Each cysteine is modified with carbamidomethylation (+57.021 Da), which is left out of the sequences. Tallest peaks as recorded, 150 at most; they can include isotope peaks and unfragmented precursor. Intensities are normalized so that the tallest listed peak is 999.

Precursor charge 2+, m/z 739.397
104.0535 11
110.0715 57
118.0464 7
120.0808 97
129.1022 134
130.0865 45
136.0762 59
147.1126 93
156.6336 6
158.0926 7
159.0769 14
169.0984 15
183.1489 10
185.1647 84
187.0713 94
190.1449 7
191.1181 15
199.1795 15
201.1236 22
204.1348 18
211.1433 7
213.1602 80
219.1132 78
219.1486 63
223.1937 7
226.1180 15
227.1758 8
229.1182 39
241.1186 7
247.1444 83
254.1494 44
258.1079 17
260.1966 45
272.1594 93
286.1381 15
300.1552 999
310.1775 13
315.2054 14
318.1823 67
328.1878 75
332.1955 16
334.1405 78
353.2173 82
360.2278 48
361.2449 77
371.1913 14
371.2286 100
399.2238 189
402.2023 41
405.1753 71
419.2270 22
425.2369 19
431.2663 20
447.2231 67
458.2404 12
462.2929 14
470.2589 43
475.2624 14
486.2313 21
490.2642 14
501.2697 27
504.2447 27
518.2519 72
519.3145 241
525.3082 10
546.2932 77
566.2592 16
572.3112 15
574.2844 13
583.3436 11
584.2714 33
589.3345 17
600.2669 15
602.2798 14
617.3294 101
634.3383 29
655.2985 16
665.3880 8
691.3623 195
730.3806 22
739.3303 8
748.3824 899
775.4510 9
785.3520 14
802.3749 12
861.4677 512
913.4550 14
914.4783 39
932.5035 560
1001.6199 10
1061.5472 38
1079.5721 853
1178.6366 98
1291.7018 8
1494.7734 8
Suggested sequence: ADLVFAIGGDGTTLK
Confidence in the match: confident
Modifications: none | Monoisotopic mass: 1476.7824 Da | Intensity explained: 83% | Protein's organism: Nitrososphaera viennensis | Measured neutral mass: 1476.779 Da
Explained peaks: 147.1126: y1 +K, 260.1966: y2 +L, 361.2449: y3 +T, 462.2929: y4 +T, 519.3145: y5 +G, 634.3383: y6 +D, 691.3623: y7 +G, 748.3824: y8 +G, 861.4677: y9 +I, 932.5035: y10 +A, 1079.5721: y11 +F, 1178.6366: y12 +V, 187.0713: b2 +AD, 300.1552: b3 +L, 399.2238: b4 +V, 546.2932: b5 +F, 617.3294: b6 +A, 129.1022: y1-H2O, 130.0865: y1-NH3, 458.2404: y10-NH3^2+, 159.0769: a2, 272.1594: a3, 371.2286: a4, 589.3345: a6, 185.1647: LV-CO internal, 191.1181: FA-CO internal, 201.1236: DL-CO internal, 213.1602: LV internal, 219.1132: FA internal, 219.1486: VF-CO internal, 229.1182: DL internal, 247.1444: VF internal, 318.1823: VFA internal, 328.1878: DLV internal, 332.1955: FAI internal, 360.2278: LVF internal, 431.2663: LVFA internal, 120.0808: F immonium

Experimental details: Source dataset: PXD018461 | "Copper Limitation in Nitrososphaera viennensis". The sample was sourced from Nitrososphaera viennensis EN76. Recorded for this sample: strain: EN76; material: cells; treatment: copper limitation (TETA chelator); time: 13 days; extract: TRIzol protein extract. enzyme=trypsin. These spectra were measured on Q Exactive Plus. Where isotope peaks gave a fragment's charge, it was converted to its singly charged m/z.